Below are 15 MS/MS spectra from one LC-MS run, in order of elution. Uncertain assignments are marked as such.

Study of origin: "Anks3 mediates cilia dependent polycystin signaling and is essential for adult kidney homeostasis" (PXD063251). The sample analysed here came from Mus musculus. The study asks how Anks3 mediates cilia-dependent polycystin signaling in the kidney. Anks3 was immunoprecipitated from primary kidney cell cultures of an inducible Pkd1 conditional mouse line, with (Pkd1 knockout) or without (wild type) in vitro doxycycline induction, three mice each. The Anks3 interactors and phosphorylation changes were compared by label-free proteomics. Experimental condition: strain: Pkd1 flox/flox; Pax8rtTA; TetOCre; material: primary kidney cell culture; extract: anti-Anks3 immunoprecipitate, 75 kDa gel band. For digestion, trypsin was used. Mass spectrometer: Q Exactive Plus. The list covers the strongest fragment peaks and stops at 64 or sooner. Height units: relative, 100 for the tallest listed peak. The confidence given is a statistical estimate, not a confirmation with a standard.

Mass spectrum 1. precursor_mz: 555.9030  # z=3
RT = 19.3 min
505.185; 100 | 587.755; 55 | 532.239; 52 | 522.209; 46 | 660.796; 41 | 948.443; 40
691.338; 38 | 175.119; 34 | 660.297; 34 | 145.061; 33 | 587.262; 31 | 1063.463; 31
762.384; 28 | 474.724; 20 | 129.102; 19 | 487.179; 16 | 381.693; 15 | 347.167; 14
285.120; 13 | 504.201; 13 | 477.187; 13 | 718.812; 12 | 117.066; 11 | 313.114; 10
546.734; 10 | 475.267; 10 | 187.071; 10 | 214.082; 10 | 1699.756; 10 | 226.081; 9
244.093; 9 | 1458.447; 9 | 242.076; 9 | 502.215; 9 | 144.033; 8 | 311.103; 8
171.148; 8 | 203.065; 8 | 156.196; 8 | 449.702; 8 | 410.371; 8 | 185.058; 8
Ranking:
1. GSSN(deam)GAQDGEASEKGDR, 90%
Precursor neutral mass: 1664.687 Da; Residues whose order the peaks leave open: G1-S2, S3-N4, G5-Q7, G9-E10, S12-E13, G15-D16
Peak labels: 587.755 = y(11)-17^2, 532.239 = y(10)^2, 660.796 = y(13)^2 13C, 948.443 = y(9), 691.338 = y(6), 175.119 = y(1), 660.297 = y(13)^2, 145.061 = b(2), 587.262 = y(11)-18^2, 1063.463 = y(10), 762.384 = y(7), 474.724 = y(9)^2, 381.693 = y(7)^2, 347.167 = y(3), 117.066 = a(2), 475.267 = y(4), 187.071 = int. GE, 214.082 = b(3)-18, 244.093 = int. QD, 203.065 = int. SN(deam), 185.058 = int. SN(deam)-18

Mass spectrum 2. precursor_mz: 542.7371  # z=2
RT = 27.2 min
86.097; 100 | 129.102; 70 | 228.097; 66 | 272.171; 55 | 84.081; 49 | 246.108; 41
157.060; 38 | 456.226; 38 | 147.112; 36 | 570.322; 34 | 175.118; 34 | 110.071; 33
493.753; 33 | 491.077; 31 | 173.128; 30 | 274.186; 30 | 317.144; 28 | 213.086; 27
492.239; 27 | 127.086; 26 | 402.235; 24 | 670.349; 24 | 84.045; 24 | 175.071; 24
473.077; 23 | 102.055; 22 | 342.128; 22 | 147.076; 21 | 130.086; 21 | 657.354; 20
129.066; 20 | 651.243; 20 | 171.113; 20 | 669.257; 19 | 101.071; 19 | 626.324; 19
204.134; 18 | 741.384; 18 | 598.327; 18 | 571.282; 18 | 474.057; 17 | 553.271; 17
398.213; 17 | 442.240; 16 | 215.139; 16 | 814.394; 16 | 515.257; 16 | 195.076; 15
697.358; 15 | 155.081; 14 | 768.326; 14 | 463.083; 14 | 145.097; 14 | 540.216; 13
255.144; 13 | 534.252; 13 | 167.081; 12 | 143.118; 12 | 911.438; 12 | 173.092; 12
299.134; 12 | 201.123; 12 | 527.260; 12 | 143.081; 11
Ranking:
1. SSAAVETS(ph)PR, 95%
Precursor neutral mass: 1083.460 Da; Residues whose order the peaks leave open: T7-S8
Peak labels: 228.097 = b(3)-18, 272.171 = y(2), 246.108 = b(3), 157.060 = b(2)-18, 175.118 = y(1), 317.144 = b(4), 670.349 = y(6)-98, 84.045 = imm(E-18), 175.071 = b(2), 102.055 = imm(E), 147.076 = a(2), 651.243 = y(5)-18, 669.257 = y(5), 741.384 = y(7)-98, 571.282 = y(5)-98, 442.240 = y(4)-98, 768.326 = y(6), 540.216 = y(4), 255.144 = y(2)-17, 299.134 = b(4)-18

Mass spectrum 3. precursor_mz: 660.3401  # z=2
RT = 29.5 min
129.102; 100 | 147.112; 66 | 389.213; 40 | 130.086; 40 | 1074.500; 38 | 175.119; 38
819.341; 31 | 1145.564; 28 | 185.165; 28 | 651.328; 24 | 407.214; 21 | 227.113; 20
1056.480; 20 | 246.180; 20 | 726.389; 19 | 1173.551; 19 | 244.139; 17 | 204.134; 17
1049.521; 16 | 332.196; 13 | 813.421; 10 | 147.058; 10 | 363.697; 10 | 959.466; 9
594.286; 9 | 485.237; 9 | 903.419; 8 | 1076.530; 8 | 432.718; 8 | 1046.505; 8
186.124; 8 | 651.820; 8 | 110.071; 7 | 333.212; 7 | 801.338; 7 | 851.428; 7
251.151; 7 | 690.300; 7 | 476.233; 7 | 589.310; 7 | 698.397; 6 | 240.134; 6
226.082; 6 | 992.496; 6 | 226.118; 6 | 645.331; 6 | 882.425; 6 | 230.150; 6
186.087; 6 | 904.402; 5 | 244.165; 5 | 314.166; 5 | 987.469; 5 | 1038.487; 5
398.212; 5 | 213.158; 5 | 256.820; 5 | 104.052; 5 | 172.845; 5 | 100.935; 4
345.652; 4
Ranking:
1. SRPQSAVSC(pam)SVK, 90%
Precursor neutral mass: 1318.666 Da; Residues whose order the peaks leave open: S1-R2, P3-Q4, S5-A6
Peak labels: 129.102 = y(1)-18, 147.112 = y(1), 130.086 = y(1)-17, 1074.500 = b(10), 1145.564 = a(11), 651.328 = prec-18^2, 407.214 = b(8)^2, 227.113 = b(2)-17, 1056.480 = b(10)-18, 246.180 = y(2), 726.389 = b(7), 1173.551 = b(11), 244.139 = b(2), 813.421 = b(8), 363.697 = b(7)^2, 959.466 = a(9), 594.286 = y(5), 485.237 = b(9)-18^2, 1076.530 = y(10), 1046.505 = a(10), 651.820 = prec-17^2, 333.212 = y(3), 851.428 = y(8), 698.397 = a(7), 226.118 = int. PQ, 314.166 = b(6)^2, 987.469 = b(9), 398.212 = b(8)-18^2

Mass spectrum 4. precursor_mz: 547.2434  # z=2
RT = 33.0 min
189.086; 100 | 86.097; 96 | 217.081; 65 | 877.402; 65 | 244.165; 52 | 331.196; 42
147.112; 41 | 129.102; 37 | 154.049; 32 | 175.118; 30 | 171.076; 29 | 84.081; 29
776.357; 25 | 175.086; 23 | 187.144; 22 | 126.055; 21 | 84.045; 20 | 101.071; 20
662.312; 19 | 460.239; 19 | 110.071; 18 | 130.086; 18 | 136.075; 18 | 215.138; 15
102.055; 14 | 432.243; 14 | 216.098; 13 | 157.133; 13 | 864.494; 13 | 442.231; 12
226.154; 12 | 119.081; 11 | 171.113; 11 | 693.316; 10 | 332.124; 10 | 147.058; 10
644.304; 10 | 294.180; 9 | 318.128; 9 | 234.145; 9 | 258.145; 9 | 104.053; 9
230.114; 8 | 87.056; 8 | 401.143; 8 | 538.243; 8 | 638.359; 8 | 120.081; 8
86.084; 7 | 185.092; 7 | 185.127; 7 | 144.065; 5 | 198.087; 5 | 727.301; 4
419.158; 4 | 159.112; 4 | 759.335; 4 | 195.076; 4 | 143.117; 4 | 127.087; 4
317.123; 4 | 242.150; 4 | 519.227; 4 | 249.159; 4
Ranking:
1. SETNW(ox)ESPK, 90%
Precursor neutral mass: 1092.472 Da; Residues whose order the peaks leave open: S1-E2
Peak labels: 189.086 = a(2), 217.081 = b(2), 877.402 = y(7), 244.165 = y(2), 331.196 = y(3), 147.112 = y(1), 129.102 = y(1)-18, 84.081 = imm(K-17), 776.357 = y(6), 84.045 = imm(E-18), 662.312 = y(5), 460.239 = y(4), 130.086 = y(1)-17, 102.055 = imm(E), 216.098 = int. TN, 442.231 = y(4)-18, 226.154 = y(2)-18, 332.124 = int. W(ox)E, 644.304 = y(5)-18, 318.128 = b(3), 87.056 = imm(N), 401.143 = int. W(ox)ES-18, 185.092 = int. SP, 198.087 = int. TN-18, 419.158 = int. W(ox)ES, 759.335 = y(6)-17, 317.123 = int. NW(ox)

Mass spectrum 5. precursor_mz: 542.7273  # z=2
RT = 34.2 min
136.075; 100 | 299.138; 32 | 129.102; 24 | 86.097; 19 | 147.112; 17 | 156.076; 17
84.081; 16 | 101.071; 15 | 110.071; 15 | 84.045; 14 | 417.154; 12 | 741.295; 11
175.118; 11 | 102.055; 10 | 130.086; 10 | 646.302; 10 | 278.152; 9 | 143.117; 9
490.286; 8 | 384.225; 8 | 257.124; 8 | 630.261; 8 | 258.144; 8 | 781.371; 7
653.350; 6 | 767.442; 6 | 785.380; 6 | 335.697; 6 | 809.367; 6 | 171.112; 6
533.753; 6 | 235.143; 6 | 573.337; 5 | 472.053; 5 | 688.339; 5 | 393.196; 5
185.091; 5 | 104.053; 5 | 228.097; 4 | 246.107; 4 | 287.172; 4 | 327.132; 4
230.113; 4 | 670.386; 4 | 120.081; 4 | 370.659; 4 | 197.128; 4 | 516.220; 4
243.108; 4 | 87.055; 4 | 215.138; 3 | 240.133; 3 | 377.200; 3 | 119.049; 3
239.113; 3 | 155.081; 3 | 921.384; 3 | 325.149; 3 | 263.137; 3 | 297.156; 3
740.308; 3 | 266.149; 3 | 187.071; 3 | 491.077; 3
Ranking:
1. YYQNVC(cam)TH, 99%
Precursor neutral mass: 1083.440 Da; Termini: one end was not made by the enzyme; Residues whose order the peaks leave open: none
Peak labels: 136.075 = imm(Y), 299.138 = a(2), 156.076 = y(1), 101.071 = imm(Q), 110.071 = imm(H), 84.045 = imm(Q-17), 417.154 = y(3), 741.295 = y(6)-17, 257.124 = y(2), 630.261 = y(5), 327.132 = b(2), 370.659 = y(6)-18^2, 516.220 = y(4), 87.055 = imm(N), 239.113 = y(2)-18, 921.384 = y(7), 740.308 = y(6)-18

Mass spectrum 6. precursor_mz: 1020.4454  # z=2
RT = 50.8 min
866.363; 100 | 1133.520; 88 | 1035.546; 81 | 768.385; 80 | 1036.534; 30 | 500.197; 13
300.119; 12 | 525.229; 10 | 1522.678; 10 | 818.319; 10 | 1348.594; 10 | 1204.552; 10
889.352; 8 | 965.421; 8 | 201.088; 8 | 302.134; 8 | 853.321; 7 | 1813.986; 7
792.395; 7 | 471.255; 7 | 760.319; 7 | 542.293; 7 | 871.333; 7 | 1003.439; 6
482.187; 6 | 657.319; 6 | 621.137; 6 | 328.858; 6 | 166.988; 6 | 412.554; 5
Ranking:
1. AETSESSGSAPAVPEASAS(ph)PK, 70%
2. AETSESSGSAPAVPEAS(ph)ASPK, 25%
Localization is not certain.
Precursor neutral mass: 2038.876 Da
Peak labels (top candidate): 866.363 = y(8), 1133.520 = y(11), 1035.546 = y(11)-98, 768.385 = y(8)-98, 500.197 = b(5)-18, 1522.678 = y(16), 818.319 = b(9)-18, 1348.594 = y(14), 1204.552 = y(12), 889.352 = b(10)-18, 965.421 = y(9), 201.088 = b(2), 302.134 = b(3), 471.255 = y(5)-98, 542.293 = y(6)-98

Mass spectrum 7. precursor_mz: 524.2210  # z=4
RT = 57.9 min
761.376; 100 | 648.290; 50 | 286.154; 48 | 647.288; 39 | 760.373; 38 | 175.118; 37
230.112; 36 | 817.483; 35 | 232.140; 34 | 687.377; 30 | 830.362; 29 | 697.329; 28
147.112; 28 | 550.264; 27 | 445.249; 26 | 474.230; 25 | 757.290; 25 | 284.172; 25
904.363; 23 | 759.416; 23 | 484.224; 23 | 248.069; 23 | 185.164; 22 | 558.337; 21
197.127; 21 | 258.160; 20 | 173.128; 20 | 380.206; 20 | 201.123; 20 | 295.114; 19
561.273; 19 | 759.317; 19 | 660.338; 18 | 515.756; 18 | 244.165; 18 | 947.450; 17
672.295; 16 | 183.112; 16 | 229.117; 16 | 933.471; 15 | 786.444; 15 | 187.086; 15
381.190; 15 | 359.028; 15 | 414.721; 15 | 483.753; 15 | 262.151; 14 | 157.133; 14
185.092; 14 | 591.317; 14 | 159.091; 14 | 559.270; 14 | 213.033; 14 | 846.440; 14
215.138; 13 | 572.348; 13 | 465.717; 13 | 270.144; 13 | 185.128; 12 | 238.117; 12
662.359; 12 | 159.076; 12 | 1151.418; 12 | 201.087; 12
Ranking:
1. SC(cam)FGGHNEDFIASGSEDHK, 90%
Precursor neutral mass: 2092.855 Da; Termini: one end was not made by the enzyme; Residues whose order the peaks leave open: S1-C2, F3-F10, A12-S13, G14-D17
Peak labels: 830.362 = y(8), 147.112 = y(1), 284.172 = y(2), 248.069 = b(2), 672.295 = y(6), 381.190 = y(3)-18, 1151.418 = b(10)

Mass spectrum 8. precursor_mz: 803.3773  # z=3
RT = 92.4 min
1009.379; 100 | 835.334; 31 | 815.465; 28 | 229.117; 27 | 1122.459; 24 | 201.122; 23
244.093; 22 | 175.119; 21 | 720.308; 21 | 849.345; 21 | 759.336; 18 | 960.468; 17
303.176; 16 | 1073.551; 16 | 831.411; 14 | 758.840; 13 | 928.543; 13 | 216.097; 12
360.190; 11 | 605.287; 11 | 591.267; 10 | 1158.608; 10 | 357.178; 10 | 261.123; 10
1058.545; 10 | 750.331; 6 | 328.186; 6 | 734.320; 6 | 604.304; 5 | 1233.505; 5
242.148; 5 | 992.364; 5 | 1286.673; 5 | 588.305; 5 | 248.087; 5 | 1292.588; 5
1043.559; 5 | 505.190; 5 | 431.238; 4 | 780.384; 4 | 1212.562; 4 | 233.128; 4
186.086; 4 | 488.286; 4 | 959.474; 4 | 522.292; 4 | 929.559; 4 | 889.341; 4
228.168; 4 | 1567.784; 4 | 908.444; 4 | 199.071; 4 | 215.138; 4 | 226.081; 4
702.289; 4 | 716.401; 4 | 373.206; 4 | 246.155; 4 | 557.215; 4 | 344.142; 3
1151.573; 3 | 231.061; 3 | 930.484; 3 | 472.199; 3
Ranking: not identified
Precursor neutral mass: 2407.110 Da

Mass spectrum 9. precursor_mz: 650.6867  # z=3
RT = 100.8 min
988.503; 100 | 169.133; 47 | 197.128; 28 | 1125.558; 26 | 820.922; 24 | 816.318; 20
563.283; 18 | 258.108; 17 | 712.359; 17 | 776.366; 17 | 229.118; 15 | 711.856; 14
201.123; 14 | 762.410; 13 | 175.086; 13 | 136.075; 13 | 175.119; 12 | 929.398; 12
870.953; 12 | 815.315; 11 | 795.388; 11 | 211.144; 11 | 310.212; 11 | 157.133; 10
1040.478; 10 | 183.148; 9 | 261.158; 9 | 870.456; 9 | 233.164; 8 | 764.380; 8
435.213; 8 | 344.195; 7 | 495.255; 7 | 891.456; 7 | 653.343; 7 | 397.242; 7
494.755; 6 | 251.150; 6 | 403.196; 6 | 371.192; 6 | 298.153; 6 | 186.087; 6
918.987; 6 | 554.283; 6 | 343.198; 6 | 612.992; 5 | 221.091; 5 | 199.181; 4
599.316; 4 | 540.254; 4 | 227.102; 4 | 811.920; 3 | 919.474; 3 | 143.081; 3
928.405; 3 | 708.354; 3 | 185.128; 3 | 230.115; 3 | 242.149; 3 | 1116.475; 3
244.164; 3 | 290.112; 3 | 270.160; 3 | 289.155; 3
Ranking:
1. IPVLSW(ox)IHPESQATVTR, 70%
2. other, 30%
Precursor neutral mass: 1949.038 Da
Peak labels: 988.503 = y(9), 169.133 = int. PV-28, 197.128 = int. PV, 1125.558 = y(10), 820.922 = y(14)^2, 563.283 = y(10)^2, 712.359 = y(12)-18^2 13C, 711.856 = y(12)-18^2, 201.123 = int. LS, 762.410 = y(7), 175.119 = y(1), 870.953 = y(15)^2 13C, 211.144 = b(2), 310.212 = b(3), 183.148 = a(2), 870.456 = y(15)^2, 764.380 = y(13)^2, 495.255 = y(9)^2 13C, 891.456 = y(8), 397.242 = int. PVLS, 494.755 = y(9)^2, 251.150 = int. IH, 403.196 = int. LSW(ox), 918.987 = y(16)^2, 554.283 = y(10)-18^2, 612.992 = y(16)^3, 599.316 = int. PVLSW(ox), 540.254 = int. SW(ox)IH, 227.102 = int. PE, 811.920 = y(14)-18^2, 290.112 = int. SW(ox)

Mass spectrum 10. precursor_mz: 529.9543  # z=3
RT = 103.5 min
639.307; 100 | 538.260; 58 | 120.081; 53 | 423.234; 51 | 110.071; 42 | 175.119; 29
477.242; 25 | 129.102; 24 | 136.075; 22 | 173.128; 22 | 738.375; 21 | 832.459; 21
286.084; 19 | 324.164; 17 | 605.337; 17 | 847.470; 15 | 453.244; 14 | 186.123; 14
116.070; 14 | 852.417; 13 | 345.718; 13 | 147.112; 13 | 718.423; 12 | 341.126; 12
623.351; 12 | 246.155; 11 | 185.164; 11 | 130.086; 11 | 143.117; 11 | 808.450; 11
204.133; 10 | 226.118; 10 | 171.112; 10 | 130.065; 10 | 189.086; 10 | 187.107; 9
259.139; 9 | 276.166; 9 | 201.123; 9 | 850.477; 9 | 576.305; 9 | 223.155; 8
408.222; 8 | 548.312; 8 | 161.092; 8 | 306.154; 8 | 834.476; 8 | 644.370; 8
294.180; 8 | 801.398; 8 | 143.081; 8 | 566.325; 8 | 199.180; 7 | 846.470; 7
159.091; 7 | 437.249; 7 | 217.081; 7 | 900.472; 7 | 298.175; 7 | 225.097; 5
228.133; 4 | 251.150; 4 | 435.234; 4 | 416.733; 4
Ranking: not identified
Precursor neutral mass: 1586.841 Da

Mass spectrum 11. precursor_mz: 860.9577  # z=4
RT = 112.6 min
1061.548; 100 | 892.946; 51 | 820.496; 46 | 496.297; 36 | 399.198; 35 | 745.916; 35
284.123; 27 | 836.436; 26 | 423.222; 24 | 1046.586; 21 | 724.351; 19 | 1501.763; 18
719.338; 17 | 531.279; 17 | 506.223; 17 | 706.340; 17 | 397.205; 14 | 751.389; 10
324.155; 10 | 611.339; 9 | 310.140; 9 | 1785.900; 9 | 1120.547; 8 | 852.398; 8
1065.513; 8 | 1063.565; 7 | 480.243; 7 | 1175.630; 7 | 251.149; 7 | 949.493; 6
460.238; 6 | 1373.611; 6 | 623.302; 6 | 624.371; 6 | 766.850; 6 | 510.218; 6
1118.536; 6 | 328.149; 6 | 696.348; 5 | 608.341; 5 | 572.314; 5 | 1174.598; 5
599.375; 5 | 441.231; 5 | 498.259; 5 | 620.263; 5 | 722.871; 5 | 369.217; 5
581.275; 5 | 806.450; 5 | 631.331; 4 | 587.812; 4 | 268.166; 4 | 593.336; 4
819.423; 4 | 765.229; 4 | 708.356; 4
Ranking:
1. VLGKPEPVPEPVAETLPGEPETLPQGPAN(deam)AHLR, 85%
2. other, 15%
Precursor neutral mass: 3439.802 Da; Residues whose order the peaks leave open: V1-E6, P7-V8, P9-E10, V12-T15, P17-E19, P20-T22, P24-Q25, G26-N29, A30-R33
Peak labels: 1061.548 = y(10), 892.946 = y(17)^2, 820.496 = b(8), 496.297 = y(4), 284.123 = int. PGE, 836.436 = y(8), 423.222 = int. PEPV, 1046.586 = b(10), 1501.763 = y(14), 531.279 = y(10)^2, 397.205 = int. EPVA, 751.389 = y(14)^2, 324.155 = int. PEP, 611.339 = int. PVAETL, 310.140 = int. PET-18, 251.149 = int. HL, 949.493 = y(18)^2, 623.302 = int. PEPVAE, 624.371 = b(6), 510.218 = int. PGEPE, 328.149 = int. PET, 572.314 = b(11)^2, 441.231 = int. ETLP, 498.259 = int. PVAET, 587.812 = y(11)^2, 268.166 = int. PVA

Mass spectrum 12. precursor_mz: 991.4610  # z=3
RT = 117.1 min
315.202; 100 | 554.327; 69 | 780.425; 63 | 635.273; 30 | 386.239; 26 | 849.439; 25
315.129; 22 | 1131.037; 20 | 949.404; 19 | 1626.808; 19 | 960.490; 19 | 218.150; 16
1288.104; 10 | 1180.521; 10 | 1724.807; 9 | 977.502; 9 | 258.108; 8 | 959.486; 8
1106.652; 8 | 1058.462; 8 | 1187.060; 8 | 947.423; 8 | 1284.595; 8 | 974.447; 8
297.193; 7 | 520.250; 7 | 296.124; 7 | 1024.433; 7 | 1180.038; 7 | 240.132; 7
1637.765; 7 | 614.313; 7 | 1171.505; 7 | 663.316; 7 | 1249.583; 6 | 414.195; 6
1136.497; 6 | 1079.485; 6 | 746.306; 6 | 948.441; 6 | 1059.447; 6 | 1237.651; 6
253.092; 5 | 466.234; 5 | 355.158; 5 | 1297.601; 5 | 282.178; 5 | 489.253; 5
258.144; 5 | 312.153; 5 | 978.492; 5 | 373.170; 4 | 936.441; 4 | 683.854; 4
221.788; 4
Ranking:
1. LSVGEQPDVAHDPYEFLQS(ph)PEPAAPAK, 90%
Precursor neutral mass: 2971.361 Da; Residues whose order the peaks leave open: L1-Q6, P7-D12, P13-Q18, P20-E21, P22-A23, A26-K27
Peak labels: 315.202 = y(3), 554.327 = y(6), 780.425 = y(8), 635.273 = int. PDVAHD, 386.239 = y(4), 849.439 = y(9)-98, 315.129 = int. GEQ, 1131.037 = y(21)-98^2, 1626.808 = y(15)-98, 218.150 = y(2), 1288.104 = y(24)-98^2, 1724.807 = y(15), 977.502 = y(10)-98, 258.108 = int. EQ, 1058.462 = y(10)-17, 947.423 = y(9), 297.193 = y(3)-18, 520.250 = int. PDVAH, 1180.038 = y(21)^2, 240.132 = int. PAA, 614.313 = b(6), 414.195 = int. VGEQ, 1136.497 = b(20)-18^2, 1237.651 = y(12)-98, 253.092 = int. HD, 355.158 = int. EQP, 282.178 = b(3)-18, 489.253 = y(10)-98^2, 312.153 = int. PDV, 978.492 = b(10)-18, 373.170 = int. SVGE, 683.854 = y(13)-98^2

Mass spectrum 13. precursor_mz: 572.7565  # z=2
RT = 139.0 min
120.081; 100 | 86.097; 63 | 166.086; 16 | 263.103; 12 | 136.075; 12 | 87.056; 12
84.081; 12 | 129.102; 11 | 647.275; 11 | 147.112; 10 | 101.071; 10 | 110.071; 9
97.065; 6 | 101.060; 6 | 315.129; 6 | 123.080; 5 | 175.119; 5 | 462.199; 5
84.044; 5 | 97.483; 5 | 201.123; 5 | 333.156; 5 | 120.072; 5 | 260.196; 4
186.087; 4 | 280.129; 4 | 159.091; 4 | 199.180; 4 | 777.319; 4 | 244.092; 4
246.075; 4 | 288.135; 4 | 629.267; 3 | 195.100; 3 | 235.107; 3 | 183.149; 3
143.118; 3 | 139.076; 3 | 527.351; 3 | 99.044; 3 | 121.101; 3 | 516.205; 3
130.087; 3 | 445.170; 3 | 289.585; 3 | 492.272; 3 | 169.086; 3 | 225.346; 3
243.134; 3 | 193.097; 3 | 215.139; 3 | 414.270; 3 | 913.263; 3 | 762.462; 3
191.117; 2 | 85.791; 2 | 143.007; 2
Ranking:
1. QDAFANFANF, 99%
Precursor neutral mass: 1143.498 Da; Termini: one end was not made by the enzyme; Residues whose order the peaks leave open: Q1-D2, A5-N6, F7-A8
Peak labels: 120.081 = imm(F), 166.086 = y(1), 263.103 = y(2)-17, 87.056 = imm(N), 647.275 = b(6), 101.071 = a(1), 315.129 = b(3), 462.199 = b(4), 84.044 = imm(Q-17), 333.156 = y(3)-18, 186.087 = int. AN, 280.129 = y(2), 777.319 = b(7)-17, 244.092 = b(2), 629.267 = b(6)-18, 516.205 = b(5)-17, 445.170 = b(4)-17

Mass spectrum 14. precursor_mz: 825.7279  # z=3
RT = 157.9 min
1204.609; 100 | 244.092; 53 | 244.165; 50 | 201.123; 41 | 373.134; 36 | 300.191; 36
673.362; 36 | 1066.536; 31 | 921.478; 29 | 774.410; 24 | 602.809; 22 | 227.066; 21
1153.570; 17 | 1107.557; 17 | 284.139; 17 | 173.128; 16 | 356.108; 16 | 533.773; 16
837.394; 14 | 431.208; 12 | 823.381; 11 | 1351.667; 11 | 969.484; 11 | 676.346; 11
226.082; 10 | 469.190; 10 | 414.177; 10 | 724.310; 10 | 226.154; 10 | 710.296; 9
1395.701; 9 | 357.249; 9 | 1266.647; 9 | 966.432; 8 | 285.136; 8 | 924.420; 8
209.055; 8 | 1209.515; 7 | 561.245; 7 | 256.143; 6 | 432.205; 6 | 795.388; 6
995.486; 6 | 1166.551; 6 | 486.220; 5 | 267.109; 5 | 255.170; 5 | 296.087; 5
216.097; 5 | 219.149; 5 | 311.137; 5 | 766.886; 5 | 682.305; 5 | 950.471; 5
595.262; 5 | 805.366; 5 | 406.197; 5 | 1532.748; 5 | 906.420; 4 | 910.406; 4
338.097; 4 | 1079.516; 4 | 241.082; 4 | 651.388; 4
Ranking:
1. DQELYFFHELSPGSC(pam)FFLPK, 70%
2. other, 30%
Precursor neutral mass: 2474.162 Da
Peak labels: 244.092 = b(2), 244.165 = y(2), 373.134 = b(3), 1066.536 = y(9), 227.066 = b(2)-17, 1153.570 = y(10), 356.108 = b(3)-17, 533.773 = y(9)^2, 969.484 = y(8), 226.082 = b(2)-18, 469.190 = b(4)-17, 414.177 = int. FHE, 226.154 = y(2)-18, 710.296 = int. PGSC(pam)FF, 1395.701 = y(12), 357.249 = y(3), 1266.647 = y(11), 1209.515 = b(9), 561.245 = int. FFHE, 432.205 = int. FFH, 995.486 = y(16)^2, 486.220 = b(4), 216.097 = a(2), 766.886 = y(13)^2, 595.262 = int. YFFH, 406.197 = int. ELY, 1532.748 = y(13), 651.388 = y(5)

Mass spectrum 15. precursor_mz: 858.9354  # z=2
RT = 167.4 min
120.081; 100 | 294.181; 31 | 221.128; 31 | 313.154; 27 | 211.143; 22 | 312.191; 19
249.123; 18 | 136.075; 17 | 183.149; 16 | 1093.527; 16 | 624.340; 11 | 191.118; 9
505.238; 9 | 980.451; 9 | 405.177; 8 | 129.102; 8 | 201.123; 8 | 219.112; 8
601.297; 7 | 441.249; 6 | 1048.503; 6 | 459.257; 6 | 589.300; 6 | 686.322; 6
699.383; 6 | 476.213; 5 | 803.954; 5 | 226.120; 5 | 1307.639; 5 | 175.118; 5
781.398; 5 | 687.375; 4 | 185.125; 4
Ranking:
1. AFADALGYGNLPLTFF, 90%
Precursor neutral mass: 1715.856 Da; Termini: one end was not made by the enzyme; Residues whose order the peaks leave open: A1-F2, A3-D4, G7-N10, P12-T14
Peak labels: 120.081 = imm(F), 294.181 = int. PLT-18, 221.128 = int. TF-28, 313.154 = y(2), 211.143 = int. LP, 312.191 = int. PLT, 249.123 = int. TF, 136.075 = imm(Y), 183.149 = int. LP-28, 1093.527 = b(11), 624.340 = y(5), 191.118 = a(2), 980.451 = b(10), 405.177 = b(4), 219.112 = b(2), 459.257 = int. PLTF, 589.300 = b(6), 476.213 = b(5)